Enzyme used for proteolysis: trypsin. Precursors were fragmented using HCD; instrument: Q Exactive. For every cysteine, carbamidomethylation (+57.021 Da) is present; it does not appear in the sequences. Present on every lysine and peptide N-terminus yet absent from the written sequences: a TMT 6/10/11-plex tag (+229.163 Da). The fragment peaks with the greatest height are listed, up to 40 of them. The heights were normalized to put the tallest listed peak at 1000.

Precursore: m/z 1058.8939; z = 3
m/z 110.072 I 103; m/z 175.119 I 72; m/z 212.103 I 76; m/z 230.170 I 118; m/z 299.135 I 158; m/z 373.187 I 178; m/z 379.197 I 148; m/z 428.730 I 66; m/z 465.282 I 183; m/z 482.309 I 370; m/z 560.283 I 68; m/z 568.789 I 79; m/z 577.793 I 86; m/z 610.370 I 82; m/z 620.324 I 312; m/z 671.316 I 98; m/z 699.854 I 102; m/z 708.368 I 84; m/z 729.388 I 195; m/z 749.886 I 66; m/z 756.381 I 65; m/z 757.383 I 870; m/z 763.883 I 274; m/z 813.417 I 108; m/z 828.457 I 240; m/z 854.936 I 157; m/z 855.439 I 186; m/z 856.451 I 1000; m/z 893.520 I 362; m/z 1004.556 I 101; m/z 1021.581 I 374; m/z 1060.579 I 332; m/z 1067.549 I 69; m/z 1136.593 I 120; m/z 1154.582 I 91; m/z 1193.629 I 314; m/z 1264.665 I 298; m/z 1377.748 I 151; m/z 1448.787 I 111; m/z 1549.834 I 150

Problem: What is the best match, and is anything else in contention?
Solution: FGGEHVPNSPFQVTALAGDQPSVQPPLR
Estimated confidence: 0.99
Could also be: none

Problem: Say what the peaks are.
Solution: 175.119 -> y1; 482.309 -> y4; 610.370 -> y5; 893.520 -> y8; 1021.581 -> y9; 1193.629 -> y11; 1264.665 -> y12; 1377.748 -> y13; 1448.787 -> y14; 1549.834 -> y15; 620.324 -> b4; 757.383 -> b5; 379.197 -> b5 2+; 856.451 -> b6; 428.730 -> b6 2+; 1067.549 -> b8; 1154.582 -> b9; 577.793 -> b9 2+; 699.854 -> b11 2+; 763.883 -> b12 2+; 813.417 -> b13 2+; 465.282 -> y4-NH3; 1004.556 -> y9-NH3; 568.789 -> b9-H2O 2+; 854.936 -> b14-H2O 2+; 729.388 -> a5; 828.457 -> a6; 212.103 -> internal PN; 299.135 -> internal PNS; 373.187 -> internal PFQ; 671.316 -> internal PNSPFQ; 110.072 -> Imm-H; 230.170 -> tag ion; 855.439 -> b14-H2O 2+ isotope